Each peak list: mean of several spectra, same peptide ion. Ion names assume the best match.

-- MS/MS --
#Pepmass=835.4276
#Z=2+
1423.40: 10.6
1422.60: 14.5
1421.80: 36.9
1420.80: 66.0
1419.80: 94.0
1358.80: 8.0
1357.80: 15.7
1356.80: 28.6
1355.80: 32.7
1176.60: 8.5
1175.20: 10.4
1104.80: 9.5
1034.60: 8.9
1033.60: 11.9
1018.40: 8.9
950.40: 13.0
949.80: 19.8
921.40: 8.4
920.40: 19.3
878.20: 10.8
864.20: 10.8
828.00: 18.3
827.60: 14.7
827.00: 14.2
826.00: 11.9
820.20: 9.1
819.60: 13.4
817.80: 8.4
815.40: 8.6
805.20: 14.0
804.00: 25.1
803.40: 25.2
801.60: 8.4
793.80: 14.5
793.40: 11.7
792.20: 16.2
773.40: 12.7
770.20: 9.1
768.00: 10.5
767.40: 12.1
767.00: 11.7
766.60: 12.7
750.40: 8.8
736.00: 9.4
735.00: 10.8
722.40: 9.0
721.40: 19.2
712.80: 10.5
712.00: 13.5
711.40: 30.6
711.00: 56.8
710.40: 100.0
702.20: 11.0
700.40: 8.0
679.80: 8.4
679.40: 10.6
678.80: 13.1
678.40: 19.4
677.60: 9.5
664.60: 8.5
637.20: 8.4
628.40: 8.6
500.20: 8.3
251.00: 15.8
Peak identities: 721.40 y6, 792.20 y7, 920.40 y8, 1033.60 y9, 1104.80 y10, 1419.80 y13, 710.40 y13 2+, 767.00 y14 2+, 251.00 b2, 637.20 b6, 750.40 b7, 500.20 y4-NH3, 722.40 y6 13C, 921.40 y8 13C, 1034.60 y9 13C, 1420.80 y13 13C
Best hit: HIPM(ox)AALQAGFNVER
Estimated confidence: very strong, 99%
Lower-ranked matches: none
Mods: oxidation on M4
Chemical formula: C73H116N22O21S
Bond coverage: 7 of 14
Order not shown by the fragments: P3-A5, G10-R15

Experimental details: In terms of species, the sample is from Danio rerio. The method of fragmentation was CID. Fragment m/z values are accurate only to about 0.5.